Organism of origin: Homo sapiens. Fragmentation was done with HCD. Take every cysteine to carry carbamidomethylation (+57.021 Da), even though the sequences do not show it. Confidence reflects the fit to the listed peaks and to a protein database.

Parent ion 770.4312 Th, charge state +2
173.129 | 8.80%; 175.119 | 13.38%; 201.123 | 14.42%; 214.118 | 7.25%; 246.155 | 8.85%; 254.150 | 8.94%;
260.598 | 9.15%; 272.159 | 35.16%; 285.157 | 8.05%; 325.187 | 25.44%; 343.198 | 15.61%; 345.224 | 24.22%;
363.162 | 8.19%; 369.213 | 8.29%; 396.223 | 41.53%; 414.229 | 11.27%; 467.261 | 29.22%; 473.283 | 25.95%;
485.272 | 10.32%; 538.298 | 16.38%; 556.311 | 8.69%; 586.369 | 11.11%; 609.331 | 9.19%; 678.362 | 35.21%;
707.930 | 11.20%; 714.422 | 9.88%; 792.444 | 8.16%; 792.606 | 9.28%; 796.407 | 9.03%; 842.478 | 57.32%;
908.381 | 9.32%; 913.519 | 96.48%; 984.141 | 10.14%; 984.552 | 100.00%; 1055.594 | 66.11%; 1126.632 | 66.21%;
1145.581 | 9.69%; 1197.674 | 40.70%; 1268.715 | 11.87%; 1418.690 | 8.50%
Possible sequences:
1. SLAAAAAAAQQLQVAR (very high, 99%)
Protein: Zinc finger C4H2 domain-containing protein (ZC4H2, Q9NQZ6) | Species: Homo sapiens | Neutral mass: 1538.848 Da | Residues the ladder does not order: S1-L2
Peaks accounted for:
173.129 | 8.80% (a(2)); 175.119 | 13.38% (y(1)); 201.123 | 14.42% (b(2)); 214.118 | 7.25% (internal-AAA); 246.155 | 8.85% (y(2)); 254.150 | 8.94% (b(3)-H2O);
260.598 | 9.15% (?); 272.159 | 35.16% (b(3)); 285.157 | 8.05% (internal-AAAA); 325.187 | 25.44% (b(4)-H2O); 343.198 | 15.61% (b(4)); 345.224 | 24.22% (y(3));
363.162 | 8.19% (?); 369.213 | 8.29% (?); 396.223 | 41.53% (b(5)-H2O); 414.229 | 11.27% (b(5)); 467.261 | 29.22% (b(6)-H2O); 473.283 | 25.95% (y(4));
485.272 | 10.32% (b(6)); 538.298 | 16.38% (b(7)-H2O); 556.311 | 8.69% (b(7)); 586.369 | 11.11% (y(5)); 609.331 | 9.19% (b(8)-H2O); 678.362 | 35.21% (?);
707.930 | 11.20% (?); 714.422 | 9.88% (y(6)); 792.444 | 8.16% (?); 792.606 | 9.28% (?); 796.407 | 9.03% (?); 842.478 | 57.32% (y(7));
908.381 | 9.32% (?); 913.519 | 96.48% (y(8)); 984.141 | 10.14% (?); 984.552 | 100.00% (y(9)); 1055.594 | 66.11% (y(10)); 1126.632 | 66.21% (y(11));
1145.581 | 9.69% (?); 1197.674 | 40.70% (y(12)); 1268.715 | 11.87% (y(13)); 1418.690 | 8.50% (?)